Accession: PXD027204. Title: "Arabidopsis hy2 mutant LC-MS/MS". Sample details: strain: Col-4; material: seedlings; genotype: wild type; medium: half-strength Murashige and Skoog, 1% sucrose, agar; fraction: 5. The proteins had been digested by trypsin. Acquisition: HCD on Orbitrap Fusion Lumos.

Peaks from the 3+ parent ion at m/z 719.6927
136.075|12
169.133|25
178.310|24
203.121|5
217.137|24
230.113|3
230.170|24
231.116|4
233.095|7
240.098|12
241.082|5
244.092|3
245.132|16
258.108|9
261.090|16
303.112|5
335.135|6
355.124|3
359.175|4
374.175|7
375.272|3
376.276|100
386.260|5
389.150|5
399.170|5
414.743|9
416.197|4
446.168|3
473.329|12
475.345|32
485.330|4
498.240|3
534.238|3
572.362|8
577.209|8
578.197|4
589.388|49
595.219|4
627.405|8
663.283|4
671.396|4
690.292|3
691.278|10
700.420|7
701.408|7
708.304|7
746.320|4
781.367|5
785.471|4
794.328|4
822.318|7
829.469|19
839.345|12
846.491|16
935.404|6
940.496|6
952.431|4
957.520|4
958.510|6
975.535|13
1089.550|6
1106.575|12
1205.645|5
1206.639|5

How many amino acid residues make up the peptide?
Residue count: 16.

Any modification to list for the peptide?
Yes, a TMT 6/10/11-plex tag on K16.

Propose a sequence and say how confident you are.
LMEYGNMLVMEQENVK(+229.16) [99%]

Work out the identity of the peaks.
136.08: Y immonium, 203.12: int(VM-CO), 217.14: a2, 230.11: int(EQ-CO), 230.17: whole tag, 231.12: int(VM), 233.10: int(ME-CO), 240.10: int(EQ-H2O), 244.09: int(EN), 245.13: b2, 258.11: int(EQ), 261.09: int(ME), 303.11: int(GNM), 335.14: int(YGN), 359.18: int(NML), 374.18: b3, 376.28: y1, 389.15: int(MEQ), 414.74: y5-H2O(2+), 416.20: int(GNML), 475.35: y2, 572.36: y3-NH3, 589.39: y3, 690.29: b6-H2O, 691.28: b6-NH3, 700.42: y4-H2O, 701.41: y4-NH3, 708.30: b6, 822.32: b7-NH3, 829.47: y5-NH3, 839.35: b7, 846.49: y5, 935.40: b8-NH3, 952.43: b8, 957.52: y6-H2O, 958.51: y6-NH3, 975.54: y6, 1089.55: y7-NH3, 1106.58: y7, 1205.65: y8, 1206.64: y8 iso1